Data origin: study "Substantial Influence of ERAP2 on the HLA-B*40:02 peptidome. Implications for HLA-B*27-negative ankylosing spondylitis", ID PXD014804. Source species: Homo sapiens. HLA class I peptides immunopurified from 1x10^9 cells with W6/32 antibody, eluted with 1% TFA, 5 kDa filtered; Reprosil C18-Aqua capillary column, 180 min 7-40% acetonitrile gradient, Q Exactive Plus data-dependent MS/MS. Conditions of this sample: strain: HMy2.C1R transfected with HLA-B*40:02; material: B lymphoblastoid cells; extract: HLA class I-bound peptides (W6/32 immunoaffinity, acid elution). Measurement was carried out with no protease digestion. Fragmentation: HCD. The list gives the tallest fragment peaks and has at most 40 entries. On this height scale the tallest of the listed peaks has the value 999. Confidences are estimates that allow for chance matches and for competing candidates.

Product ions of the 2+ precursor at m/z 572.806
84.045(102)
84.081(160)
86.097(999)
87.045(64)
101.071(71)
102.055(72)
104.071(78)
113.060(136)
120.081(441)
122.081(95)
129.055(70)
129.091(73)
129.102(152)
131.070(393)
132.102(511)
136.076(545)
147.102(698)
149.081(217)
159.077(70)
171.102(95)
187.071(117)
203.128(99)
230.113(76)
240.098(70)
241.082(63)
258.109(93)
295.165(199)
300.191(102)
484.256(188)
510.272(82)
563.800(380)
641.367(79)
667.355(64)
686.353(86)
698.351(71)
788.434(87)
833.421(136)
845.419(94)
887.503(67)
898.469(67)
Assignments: y1 at 132.102 | y2 at 295.165 | y5 at 641.367 | y6 at 788.434 | y7 at 887.503 | b2 at 258.109 | b2-H2O at 240.098 | b2-NH3 at 241.082 | b6-NH3 at 686.353 | b7-NH3 at 833.421 | a1 at 101.071 | a2 at 230.113 | parent-H2O++ at 563.800 | int(KAFY) at 510.272 | imm. E-H2O at 84.045 | imm. K-NH3 at 84.081 | imm. L/I at 86.097 | imm. E at 102.055 | imm. F at 120.081 | imm. Y at 136.076
Leading candidate: QEVFKAFYL
P(correct): 99%
Modified residues: none; Intensity explained: 59%; Cleavages seen: 5 of 8; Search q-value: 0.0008; Protein match: Cullin-4A (CUL4A, Q13619); Residues: 551-559; Observed mass: 1143.597 Da; Residues whose order the peaks leave open: Q1-E2, K5-F7